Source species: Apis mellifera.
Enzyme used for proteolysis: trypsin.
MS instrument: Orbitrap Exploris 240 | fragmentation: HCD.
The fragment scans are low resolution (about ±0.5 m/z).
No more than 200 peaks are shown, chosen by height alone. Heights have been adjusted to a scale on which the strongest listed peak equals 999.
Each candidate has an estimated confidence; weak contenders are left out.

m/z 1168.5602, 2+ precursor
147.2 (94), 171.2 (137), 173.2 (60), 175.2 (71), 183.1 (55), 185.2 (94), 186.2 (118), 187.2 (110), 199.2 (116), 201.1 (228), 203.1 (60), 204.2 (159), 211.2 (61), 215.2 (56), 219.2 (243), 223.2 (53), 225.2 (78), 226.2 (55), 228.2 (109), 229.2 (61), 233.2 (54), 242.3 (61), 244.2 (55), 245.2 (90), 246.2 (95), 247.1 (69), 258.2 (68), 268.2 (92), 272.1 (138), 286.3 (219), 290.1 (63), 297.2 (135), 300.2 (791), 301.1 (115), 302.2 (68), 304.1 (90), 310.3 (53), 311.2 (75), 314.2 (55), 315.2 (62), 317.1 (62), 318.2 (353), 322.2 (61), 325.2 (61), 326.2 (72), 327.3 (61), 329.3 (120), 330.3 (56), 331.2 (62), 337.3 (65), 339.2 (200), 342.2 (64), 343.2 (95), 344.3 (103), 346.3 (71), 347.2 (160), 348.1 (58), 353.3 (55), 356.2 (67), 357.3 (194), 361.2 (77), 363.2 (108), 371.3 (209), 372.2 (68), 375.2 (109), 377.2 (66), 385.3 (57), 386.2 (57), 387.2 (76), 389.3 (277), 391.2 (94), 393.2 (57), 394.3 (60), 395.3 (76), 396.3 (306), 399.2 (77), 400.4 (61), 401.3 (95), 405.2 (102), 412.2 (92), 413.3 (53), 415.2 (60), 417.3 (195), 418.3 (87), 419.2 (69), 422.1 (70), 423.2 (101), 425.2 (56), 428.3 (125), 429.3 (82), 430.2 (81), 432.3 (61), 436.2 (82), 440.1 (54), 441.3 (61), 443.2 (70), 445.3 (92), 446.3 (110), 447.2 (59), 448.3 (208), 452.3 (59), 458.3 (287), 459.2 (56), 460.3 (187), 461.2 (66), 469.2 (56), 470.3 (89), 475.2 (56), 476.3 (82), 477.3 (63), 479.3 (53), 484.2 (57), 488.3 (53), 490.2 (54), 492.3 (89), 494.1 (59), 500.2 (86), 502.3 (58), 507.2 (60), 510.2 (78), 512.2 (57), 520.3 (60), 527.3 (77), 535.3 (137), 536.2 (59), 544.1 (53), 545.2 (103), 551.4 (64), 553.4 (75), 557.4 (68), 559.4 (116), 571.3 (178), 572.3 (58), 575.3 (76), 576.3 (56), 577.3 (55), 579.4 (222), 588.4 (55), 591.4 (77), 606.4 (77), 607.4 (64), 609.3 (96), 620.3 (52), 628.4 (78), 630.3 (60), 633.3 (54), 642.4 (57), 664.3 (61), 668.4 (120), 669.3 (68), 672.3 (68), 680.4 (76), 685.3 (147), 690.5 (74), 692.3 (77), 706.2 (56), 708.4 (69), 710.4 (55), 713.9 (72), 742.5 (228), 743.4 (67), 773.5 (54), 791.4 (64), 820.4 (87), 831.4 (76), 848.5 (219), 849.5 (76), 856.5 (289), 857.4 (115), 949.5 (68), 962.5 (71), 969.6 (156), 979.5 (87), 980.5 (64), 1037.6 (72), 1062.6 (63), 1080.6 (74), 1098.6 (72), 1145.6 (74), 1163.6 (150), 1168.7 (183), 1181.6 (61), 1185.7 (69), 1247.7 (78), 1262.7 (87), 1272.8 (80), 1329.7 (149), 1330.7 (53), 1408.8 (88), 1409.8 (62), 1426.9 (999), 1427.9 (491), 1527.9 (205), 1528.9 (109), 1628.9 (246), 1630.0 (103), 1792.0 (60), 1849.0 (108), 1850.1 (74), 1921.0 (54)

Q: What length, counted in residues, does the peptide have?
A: 22 residues long.

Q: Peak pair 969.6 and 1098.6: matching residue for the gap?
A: A residue mass of 129.0, that of glutamate (E), matches the observed gap of 129.0.

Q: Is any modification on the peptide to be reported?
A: No.

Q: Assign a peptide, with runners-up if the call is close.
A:
1) MSVVAGYTTPGSSEINYMTTVK | almost certain, 99%

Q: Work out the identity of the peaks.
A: 147.2 is y1 | 201.1 is b2-H2O | 219.2 is b2 | 228.2 is y2-H2O | 246.2 is y2 | 290.1 is a3 | 300.2 is b3-H2O | 318.2 is b3 | 329.3 is y3-H2O | 347.2 is y3 | 389.3 is a4 | 399.2 is b4-H2O | 417.3 is b4 | 448.3 is y4 | 460.3 is a5 | 470.3 is b5-H2O | 488.3 is b5 | 527.3 is b6-H2O | 545.2 is b6 | 579.4 is y5 | 680.4 is a7 | 690.5 is b7-H2O | 708.4 is b7 | 742.5 is y6 | 743.4 is y6 isotope | 791.4 is b8-H2O | 856.5 is y7 | 857.4 is y7 isotope | 969.6 is y8 | 979.5 is a10 | 1080.6 is y9-H2O | 1098.6 is y9 | 1185.7 is y10 | 1272.8 is y11 | 1329.7 is y12 | 1330.7 is y12 isotope | 1408.8 is y13-H2O | 1426.9 is y13 | 1427.9 is y13 isotope | 1527.9 is y14 | 1528.9 is y14 isotope | 1628.9 is y15 | 1630.0 is y15 isotope | 1792.0 is y16 | 1849.0 is y17 | 1850.1 is y17 isotope

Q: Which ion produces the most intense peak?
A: m/z 1426.9 is identified as y13, representing the last 13 residues (PGSSEINYMTTVK), charge 1+.

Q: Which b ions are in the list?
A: b2, b3, b4, b5, b6 and b7.

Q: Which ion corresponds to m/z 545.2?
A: m/z 545.2 = b6; the first 6 residues (MSVVAG), charge 1+.